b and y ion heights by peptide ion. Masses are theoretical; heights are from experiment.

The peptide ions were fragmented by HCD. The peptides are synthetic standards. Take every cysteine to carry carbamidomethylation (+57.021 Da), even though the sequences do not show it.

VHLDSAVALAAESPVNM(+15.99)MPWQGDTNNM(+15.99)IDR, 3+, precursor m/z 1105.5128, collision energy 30
175.119 (384) [y(1)]
237.135 (325) [b(2)]
290.146 (149) [y(2)]
350.219 (154) [b(3)]
397.214 (64) [b(8)^2]
403.230 (97) [y(3)]
453.756 (179) [b(9)^2]
465.246 (114) [b(4)]
489.274 (168) [b(10)^2]
524.793 (96) [b(11)^2]
552.278 (63) [b(5)]
623.315 (400) [b(6)]
664.308 (116) [y(5)]
722.383 (684) [b(7)]
731.823 (700) [y(12)^2]
778.351 (77) [y(6)]
793.420 (856) [b(8)]
861.430 (145) [b(17)^2]
879.399 (407) [y(7)]
906.504 (688) [b(9)]
977.541 (610) [b(10)]
994.426 (199) [y(8)]
1025.943 (148) [y(17)^2]
1048.579 (258) [b(11)]
1051.447 (723) [y(9)]
1069.459 (89) [y(18)^2]
1177.621 (326) [b(12)]
1179.506 (347) [y(10)]
1264.653 (289) [b(13)]
1460.774 (90) [b(15)]
1462.638 (999) [y(12)]
1593.678 (157) [y(13)]
1852.893 (112) [b(18)]

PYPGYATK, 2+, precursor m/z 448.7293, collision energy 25
147.113 (11) [y(1)]
248.160 (15) [y(2)]
261.123 (257) [b(2)]
318.671 (93) [y(6)^2]
319.198 (11) [y(3)]
358.176 (1) [b(3)]
400.203 (25) [y(7)^2]
482.261 (12) [y(4)]
539.282 (31) [y(5)]
636.335 (999) [y(6)]
649.298 (5) [b(6)]
750.346 (1) [b(7)]
799.398 (90) [y(7)]

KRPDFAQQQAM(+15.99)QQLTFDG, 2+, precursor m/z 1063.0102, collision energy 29
285.203 (400) [b(2)]
338.135 (205) [y(3)]
439.182 (100) [y(4)]
497.283 (569) [b(4)]
552.266 (143) [y(5)]
644.352 (152) [b(5)]
659.322 (189) [b(11)^2]
680.325 (115) [y(6)]
715.389 (241) [b(6)]
723.351 (336) [b(12)^2]
787.381 (811) [b(13)^2]
843.447 (389) [b(7)]
843.923 (999) [b(14)^2]
894.446 (641) [b(15)^2]
967.981 (415) [b(16)^2]
971.506 (440) [b(8)]
1025.494 (811) [b(17)^2]
1099.564 (467) [b(9)]
1170.601 (303) [b(10)]
1317.637 (161) [b(11)]

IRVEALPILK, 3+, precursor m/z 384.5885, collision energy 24
147.113 (27) [y(1)]
235.670 (381) [y(4)^2]
249.655 (24) [b(4)^2]
260.197 (142) [y(2)]
270.192 (19) [b(2)]
285.174 (51) [b(5)^2]
292.213 (14) [y(5)^2]
341.716 (14) [b(6)^2]
369.261 (12) [b(3)]
373.281 (55) [y(3)]
390.242 (5) [b(7)^2]
441.787 (2) [y(8)^2]
470.334 (881) [y(4)]
498.303 (98) [b(4)]
519.837 (31) [y(9)^2]
569.341 (999) [b(5)]
583.418 (22) [y(5)]
682.425 (212) [b(6)]
892.561 (4) [b(8)]

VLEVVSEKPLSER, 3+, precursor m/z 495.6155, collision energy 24
175.119 (18) [y(1)]
213.160 (205) [b(2)]
301.169 (15) [y(5)^2]
342.202 (68) [b(3)]
365.216 (7) [y(6)^2]
391.194 (10) [y(3)]
429.738 (8) [y(7)^2]
441.271 (23) [b(4)]
473.254 (128) [y(8)^2]
522.788 (179) [y(9)^2]
572.322 (212) [y(10)^2]
601.330 (87) [y(5)]
636.843 (999) [y(11)^2]
693.385 (321) [y(12)^2]
729.425 (19) [y(6)]
945.500 (24) [y(8)]

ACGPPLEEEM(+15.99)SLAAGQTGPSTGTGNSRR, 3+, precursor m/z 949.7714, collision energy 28
175.119 (62) [y(1)]
232.075 (213) [b(2)]
289.096 (173) [b(3)]
374.196 (50) [y(7)^2]
386.149 (24) [b(4)]
424.720 (27) [y(8)^2]
483.202 (23) [b(5)]
516.763 (58) [y(10)^2]
545.273 (81) [y(11)^2]
595.797 (82) [y(12)^2]
596.286 (156) [b(6)]
688.337 (89) [y(14)^2]
723.856 (128) [y(15)^2]
725.329 (32) [b(7)]
759.374 (139) [y(16)^2]
815.916 (62) [y(17)^2]
859.432 (182) [y(18)^2]
932.950 (132) [y(19)^2]
997.471 (224) [y(20)^2]
1061.993 (377) [y(21)^2]
1126.514 (439) [y(22)^2]
1183.056 (183) [y(23)^2]
1190.587 (57) [y(12)]
1231.582 (999) [y(24)^2]
1280.109 (190) [y(25)^2]
1308.620 (547) [y(26)^2]

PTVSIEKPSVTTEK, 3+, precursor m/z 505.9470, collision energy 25
147.113 (73) [y(1)]
199.108 (246) [b(2)]
276.155 (22) [y(2)]
298.176 (70) [b(3)]
377.203 (25) [y(3)]
378.219 (13) [b(7)^2]
381.206 (506) [y(7)^2]
385.208 (79) [b(4)]
426.745 (27) [b(8)^2]
445.253 (81) [y(8)^2]
470.261 (6) [b(9)^2]
478.251 (35) [y(4)]
498.292 (47) [b(5)]
509.774 (65) [y(9)^2]
519.795 (7) [b(10)^2]
566.316 (85) [y(10)^2]
570.319 (8) [b(11)^2]
577.319 (35) [y(5)]
609.832 (639) [y(11)^2]
620.843 (11) [b(12)^2]
627.335 (121) [b(6)]
659.367 (999) [y(12)^2]
664.351 (83) [y(6)]
685.364 (16) [b(13)^2]
709.891 (807) [y(13)^2]
755.430 (57) [b(7)]
761.404 (596) [y(7)]
889.499 (51) [y(8)]
1018.542 (40) [y(9)]
1038.583 (7) [b(10)]
1131.626 (10) [y(10)]
1218.658 (21) [y(11)]

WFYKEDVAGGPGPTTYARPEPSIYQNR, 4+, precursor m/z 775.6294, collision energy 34
175.119 (120) [y(1)]
289.162 (18) [y(2)]
290.646 (10) [y(4)^2]
334.155 (186) [b(2)]
417.220 (40) [y(3)]
435.195 (20) [b(6)^2]
439.230 (53) [y(7)^2]
484.729 (9) [b(7)^2]
497.218 (56) [b(3)]
520.248 (25) [b(8)^2]
548.759 (9) [b(9)^2]
552.278 (15) [y(9)^2]
577.269 (14) [b(10)^2]
580.284 (88) [y(4)]
598.304 (183) [y(15)^3]
617.311 (41) [y(16)^3]
625.313 (18) [b(4)]
630.328 (57) [y(10)^2]
649.662 (167) [y(17)^3]
665.847 (142) [y(11)^2]
668.669 (25) [y(18)^3]
693.368 (31) [y(5)]
747.378 (314) [y(12)^2]
754.356 (51) [b(5)]
780.400 (45) [y(6)]
797.902 (500) [y(13)^2]
848.426 (456) [y(14)^2]
868.433 (24) [y(24)^3]
869.383 (104) [b(6)]
877.453 (223) [y(7)]
896.952 (987) [y(15)^2]
925.463 (999) [y(16)^2]
968.451 (74) [b(7)]
973.990 (412) [y(17)^2]
1002.500 (107) [y(18)^2]
1006.495 (21) [y(8)]
1031.011 (301) [y(19)^2]
1039.488 (38) [b(8)]
1066.530 (141) [y(20)^2]
1096.510 (27) [b(9)]
1103.548 (184) [y(9)]
1116.064 (23) [y(21)^2]
1153.531 (119) [b(10)]
1173.577 (22) [y(22)^2]
1238.099 (25) [y(23)^2]
1307.605 (19) [b(12)]

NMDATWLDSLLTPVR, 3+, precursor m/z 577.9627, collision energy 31
175.119 (842) [y(1)]
246.091 (999) [b(2)]
361.118 (484) [b(3)]
585.372 (960) [y(5)]
719.282 (380) [b(6)]
785.488 (361) [y(7)]
900.515 (418) [y(8)]
1013.599 (370) [y(9)]

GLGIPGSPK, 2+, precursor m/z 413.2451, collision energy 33
147.113 (45) [y(1)]
171.113 (191) [b(2)]
228.134 (295) [b(3)]
243.140 (61) [y(5)^2]
244.166 (433) [y(2)]
331.198 (97) [y(3)]
341.218 (8) [b(4)]
388.219 (49) [y(4)]
485.272 (999) [y(5)]
598.356 (21) [y(6)]
655.377 (188) [y(7)]

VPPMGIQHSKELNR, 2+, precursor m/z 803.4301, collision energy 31
175.119 (29) [y(1)]
197.128 (106) [b(2)]
289.162 (7) [y(2)]
294.181 (19) [b(3)]
402.246 (27) [y(3)]
425.222 (7) [b(4)]
442.241 (6) [y(7)^2]
506.270 (8) [y(8)^2]
531.289 (16) [y(4)]
591.323 (25) [y(10)^2]
595.327 (22) [b(6)]
656.843 (20) [y(11)^2]
659.383 (17) [y(5)]
705.370 (195) [y(12)^2]
723.386 (15) [b(7)]
746.416 (57) [y(6)]
753.896 (999) [y(13)^2]
860.445 (10) [b(8)]
883.474 (67) [y(7)]
1011.533 (60) [y(8)]
1124.617 (13) [y(9)]
1181.639 (51) [y(10)]
1312.679 (31) [y(11)]
1409.732 (290) [y(12)]
1431.741 (6) [b(13)]
1506.785 (9) [y(13)]

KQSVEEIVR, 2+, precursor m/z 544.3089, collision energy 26
175.119 (69) [y(1)]
257.161 (91) [b(2)]
274.187 (27) [y(2)]
344.193 (23) [b(3)]
372.716 (7) [y(6)^2]
387.271 (61) [y(3)]
443.261 (23) [b(4)]
480.261 (96) [y(8)^2]
516.314 (88) [y(4)]
572.304 (11) [b(5)]
645.357 (136) [y(5)]
701.346 (30) [b(6)]
744.425 (117) [y(6)]
814.430 (35) [b(7)]
831.457 (999) [y(7)]
913.499 (41) [b(8)]
959.516 (759) [y(8)]

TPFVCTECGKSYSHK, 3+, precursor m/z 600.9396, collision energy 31
147.113 (999) [y(1)]
199.108 (313) [b(2)]
346.176 (123) [b(3)]
371.204 (136) [y(3)]
445.245 (94) [b(4)]
483.727 (160) [y(8)^2]
548.248 (101) [y(9)^2]
605.275 (102) [b(5)]
621.299 (268) [y(5)]
678.787 (797) [y(11)^2]
706.323 (129) [b(6)]
728.321 (638) [y(12)^2]
801.856 (567) [y(13)^2]
850.382 (202) [y(14)^2]
966.446 (148) [y(8)]
1095.489 (120) [y(9)]
1196.536 (90) [y(10)]

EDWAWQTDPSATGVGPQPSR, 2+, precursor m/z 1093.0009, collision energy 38
175.119 (95) [y(1)]
245.077 (56) [b(2)]
359.204 (140) [y(3)]
431.156 (154) [b(3)]
502.193 (155) [b(4)]
584.315 (66) [y(5)]
641.337 (200) [y(6)]
688.273 (18) [b(5)]
740.405 (45) [y(7)]
797.426 (97) [y(8)]
898.474 (98) [y(9)]
969.511 (63) [y(10)]
1056.543 (25) [y(11)]
1153.596 (999) [y(12)]
1268.623 (96) [y(13)]
1369.671 (108) [y(14)]
1497.729 (27) [y(15)]
1683.808 (19) [y(16)]